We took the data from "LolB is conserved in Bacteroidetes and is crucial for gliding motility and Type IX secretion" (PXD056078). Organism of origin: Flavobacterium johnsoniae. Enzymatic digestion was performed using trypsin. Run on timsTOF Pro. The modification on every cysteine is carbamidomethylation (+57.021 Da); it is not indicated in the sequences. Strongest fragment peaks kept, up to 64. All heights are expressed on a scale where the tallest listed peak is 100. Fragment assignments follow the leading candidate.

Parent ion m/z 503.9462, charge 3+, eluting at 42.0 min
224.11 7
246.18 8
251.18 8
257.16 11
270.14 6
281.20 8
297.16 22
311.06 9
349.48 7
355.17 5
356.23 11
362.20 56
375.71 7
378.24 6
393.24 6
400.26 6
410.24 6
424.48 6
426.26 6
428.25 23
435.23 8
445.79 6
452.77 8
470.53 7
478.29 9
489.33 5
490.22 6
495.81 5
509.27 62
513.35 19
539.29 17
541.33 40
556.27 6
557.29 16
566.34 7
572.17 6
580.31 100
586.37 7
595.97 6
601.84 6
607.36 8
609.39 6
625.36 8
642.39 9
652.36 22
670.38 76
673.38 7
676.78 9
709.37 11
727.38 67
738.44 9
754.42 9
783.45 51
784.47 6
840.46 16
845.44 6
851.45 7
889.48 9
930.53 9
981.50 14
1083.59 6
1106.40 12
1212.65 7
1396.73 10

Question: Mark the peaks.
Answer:
y3 +SQK 362.20
y4 +F 509.27
y5 +A 580.31
y6 +F 727.38
y7 +L 840.46
y12 1396.73
b4 428.25
b5 +L 541.33
b6 +E 670.38
b7 +L 783.45
b8 +F 930.53
y6-H2O 709.37
b3-H2O 281.20
b4-H2O 410.24
b6-H2O 652.36
a4 400.26

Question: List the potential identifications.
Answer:
1. LGKELELFAFSQK [99%]

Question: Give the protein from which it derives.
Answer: Threonine--tRNA ligase (thrS, A5FP01), residues 244 to 256.

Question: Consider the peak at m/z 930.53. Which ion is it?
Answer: m/z 930.53 is labelled b8, which refers to the first 8 residues (LGKELELF), charge 1+.

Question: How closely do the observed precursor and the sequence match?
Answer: The expected m/z is 503.9486, making the error -4.7 ppm.

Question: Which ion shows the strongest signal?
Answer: m/z: 580.31 | Ion: y5 | Description: the last 5 residues (AFSQK), charge 1+